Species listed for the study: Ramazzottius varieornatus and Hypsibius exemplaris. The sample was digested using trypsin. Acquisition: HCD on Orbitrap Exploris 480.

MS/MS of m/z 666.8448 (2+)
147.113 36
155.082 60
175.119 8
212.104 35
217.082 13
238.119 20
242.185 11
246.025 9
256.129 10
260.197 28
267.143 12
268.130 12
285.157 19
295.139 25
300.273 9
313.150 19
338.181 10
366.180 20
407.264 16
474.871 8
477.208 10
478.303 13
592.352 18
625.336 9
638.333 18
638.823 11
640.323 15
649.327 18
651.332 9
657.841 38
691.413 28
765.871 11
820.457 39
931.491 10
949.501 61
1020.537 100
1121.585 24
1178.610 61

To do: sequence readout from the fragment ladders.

A neutral mass of 1331.675 Da follows from the precursor at m/z 666.8448 with charge 2+.

y series, C-terminal residue first, counted from water plus a proton (19.018):
y1 147.113: +128.095 = K
y2 260.197: +113.084 = L/I
y3 407.264: +147.067 = F
y4 478.303: +71.039 = A
y6 691.413: +213.110 = possibly G + R, or N + V (order not shown)
y7 820.457: +129.044 = E
y8 949.501: +129.044 = E
y9 1020.537: +71.036 = A
y10 1121.585: +101.048 = T
y11 1178.610: +57.025 = G
Delta mass, final y ion to intact peptide (MH+): 154.07 = possibly G + P (order not shown)

The b series goes from the N-terminus, and its starting value is a proton (1.007):
b2 155.082: +154.075 = possibly G + P (order not shown)
b3 212.104: +57.022 = G
b4 313.150: +101.046 = T

So far the sequence reads [gap 154.075]GTAEE[gap 213.110]AFLK, with masses in place of the unread parts. Leu and Ile weigh the same, so both are written L.

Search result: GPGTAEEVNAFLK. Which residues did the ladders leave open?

GP weighs 154.074, for the gap of 154.075.
VN weighs 213.111, for the gap of 213.110.
Total: 1331.672 Da calculated, 1331.675 Da from the precursor.

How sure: secure
Peak labels:
m/z 1020.537: y9+
m/z 1178.610: y11+
m/z 949.501: y8+
m/z 155.082: b2+
m/z 820.457: y7+
m/z 657.841: p-H2O++
m/z 147.113: y1+
m/z 212.104: b3+
m/z 691.413: y6+
m/z 260.197: y2+
m/z 295.139: b4-H2O+
m/z 1121.585: y10+
m/z 238.119: int. PGT-H2O
m/z 366.180: b5-H2O+
m/z 313.150: b4+
m/z 285.157: a4+
m/z 638.333: y12++
m/z 407.264: y3+
m/z 478.303: y4+
m/z 242.185: y2-H2O+
m/z 931.491: y8-H2O+
m/z 256.129: int. PGT